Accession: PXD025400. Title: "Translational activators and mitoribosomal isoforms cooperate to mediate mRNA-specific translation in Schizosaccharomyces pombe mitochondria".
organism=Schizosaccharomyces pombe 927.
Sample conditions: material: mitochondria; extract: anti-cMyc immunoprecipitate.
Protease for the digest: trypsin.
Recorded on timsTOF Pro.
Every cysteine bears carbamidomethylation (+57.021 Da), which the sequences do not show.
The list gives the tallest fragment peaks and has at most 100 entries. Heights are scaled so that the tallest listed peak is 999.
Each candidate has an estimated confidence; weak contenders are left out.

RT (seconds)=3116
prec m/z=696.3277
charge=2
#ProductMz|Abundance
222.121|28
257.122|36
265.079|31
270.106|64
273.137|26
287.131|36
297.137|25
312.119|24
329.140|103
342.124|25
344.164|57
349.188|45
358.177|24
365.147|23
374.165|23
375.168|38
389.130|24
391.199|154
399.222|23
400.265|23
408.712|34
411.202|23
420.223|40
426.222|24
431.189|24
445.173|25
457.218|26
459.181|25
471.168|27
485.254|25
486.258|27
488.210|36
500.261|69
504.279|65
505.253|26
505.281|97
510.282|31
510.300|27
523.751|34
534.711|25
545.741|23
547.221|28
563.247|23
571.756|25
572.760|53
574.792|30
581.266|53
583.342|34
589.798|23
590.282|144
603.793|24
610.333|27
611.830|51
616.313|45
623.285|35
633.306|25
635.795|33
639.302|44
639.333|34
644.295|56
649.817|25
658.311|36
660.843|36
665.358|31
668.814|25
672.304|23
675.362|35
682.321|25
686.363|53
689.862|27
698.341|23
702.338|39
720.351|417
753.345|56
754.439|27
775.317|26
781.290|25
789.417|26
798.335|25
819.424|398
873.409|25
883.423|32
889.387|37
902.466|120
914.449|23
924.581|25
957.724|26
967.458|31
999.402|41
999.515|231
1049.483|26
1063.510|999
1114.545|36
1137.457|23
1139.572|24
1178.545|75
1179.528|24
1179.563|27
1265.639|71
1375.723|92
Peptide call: NVDPM[+15.9949]VSELSER
Confidence: 99%
PTMs: oxidation on M5 | Formula: C56H94N16O23S | Theoretical neutral mass: 1390.6398 Da | Share of listed intensity explained: 52% | From protein: Uncharacterized protein C63.14 (SPCC63.14, Q9Y7U0) | Position in protein: 697-708 | Taxon: Schizosaccharomyces pombe | Order not shown by the fragments: P4-M5, S7-E8, S10-R12
Ions assigned: y2-NH3 (287.131) | b3-NH3 (312.119) | b3 (329.140) | internal-PM[+15.9949]V (344.164) | y3-NH3 (374.165) | y3 (391.199) | y4-H2O (486.258) | y4 (504.279) | y9-NH3++ (523.751) | y10-NH3++ (581.266) | y11++ (639.302) | b6 (672.304) | y6-H2O (702.338) | y6 (720.351) | y7 (819.424) | y8-CH4SO (902.466) | y9-CH4SO (999.515) | y9 (1063.510) | y10-CH4SO (1114.545) | y10 (1178.545)